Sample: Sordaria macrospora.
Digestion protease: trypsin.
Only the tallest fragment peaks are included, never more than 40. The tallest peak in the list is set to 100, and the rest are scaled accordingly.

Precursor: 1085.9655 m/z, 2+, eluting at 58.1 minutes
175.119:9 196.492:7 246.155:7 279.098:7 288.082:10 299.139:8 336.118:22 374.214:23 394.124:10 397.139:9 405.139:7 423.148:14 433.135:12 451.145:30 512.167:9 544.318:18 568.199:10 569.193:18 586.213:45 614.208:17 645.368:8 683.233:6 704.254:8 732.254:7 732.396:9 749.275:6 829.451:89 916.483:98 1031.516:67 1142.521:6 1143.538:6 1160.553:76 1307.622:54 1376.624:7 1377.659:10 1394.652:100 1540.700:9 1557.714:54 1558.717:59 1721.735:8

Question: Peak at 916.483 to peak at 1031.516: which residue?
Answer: The distance between the peaks is 115.033, which fits the residue mass of aspartate (D), 115.027.

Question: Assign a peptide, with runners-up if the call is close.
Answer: YDDGYYSFEDSPSTGLGAAR (99%)

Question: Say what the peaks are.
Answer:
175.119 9 y1
196.492 7 unknown
246.155 7 y2
279.098 7 b2
288.082 10 int(DDG)
299.139 8 unknown
336.118 22 int(DGY)
374.214 23 y4
394.124 10 b3
397.139 9 unknown
405.139 7 unknown
423.148 14 a4
433.135 12 b4-H2O
451.145 30 b4
512.167 9 unknown
544.318 18 y6
568.199 10 unknown
569.193 18 unknown
586.213 45 a5
614.208 17 b5
645.368 8 y7
683.233 6 unknown
704.254 8 unknown
732.254 7 unknown
732.396 9 y8
749.275 6 unknown
829.451 89 y9
916.483 98 y10
1031.516 67 y11
1142.521 6 unknown
1143.538 6 unknown
1160.553 76 y12
1307.622 54 y13
1376.624 7 unknown
1377.659 10 unknown
1394.652 100 y14
1540.700 9 y15-NH3
1557.714 54 y15
1558.717 59 y15 13C
1721.735 8 unknown

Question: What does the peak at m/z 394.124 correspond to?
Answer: Ion b3 is the peak at m/z 394.124: the first 3 residues (YDD), charge 1+.

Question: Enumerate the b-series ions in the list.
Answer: b2, b3, b4 and b5.

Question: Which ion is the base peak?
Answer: The ion y14 accounts for m/z 1394.652: the last 14 residues (SFEDSPSTGLGAAR), charge 1+.